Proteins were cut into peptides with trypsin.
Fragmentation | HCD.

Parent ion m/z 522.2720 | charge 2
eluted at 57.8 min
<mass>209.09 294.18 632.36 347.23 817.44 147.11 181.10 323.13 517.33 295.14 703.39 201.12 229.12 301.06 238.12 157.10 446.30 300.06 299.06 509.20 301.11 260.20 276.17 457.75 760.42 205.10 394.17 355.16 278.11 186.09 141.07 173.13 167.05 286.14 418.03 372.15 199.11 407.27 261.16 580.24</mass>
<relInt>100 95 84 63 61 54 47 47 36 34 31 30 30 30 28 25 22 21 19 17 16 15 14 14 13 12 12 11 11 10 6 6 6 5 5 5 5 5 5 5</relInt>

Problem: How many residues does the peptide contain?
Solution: Residues: 11.

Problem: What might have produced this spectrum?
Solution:
- EPGGADAVSLK, almost certain

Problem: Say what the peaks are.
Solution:
147.11	y1
173.13	int(SL-CO)
186.09	int(GGA)
199.11	a2
201.12	int(SL)
209.09	b2-H2O
260.20	y2
286.14	int(DAV)
301.11	int(GGAD)
323.13	b4-H2O
347.23	y3
394.17	b5-H2O
446.30	y4
457.75	y10^2
509.20	b6-H2O
517.33	y5
580.24	b7-H2O
632.36	y6
703.39	y7
760.42	y8
817.44	y9

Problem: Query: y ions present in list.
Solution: y1, y2, y3, y4, y5, y6, y7, y8, y9 and y10.

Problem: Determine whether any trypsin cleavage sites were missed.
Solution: The peptide contains none.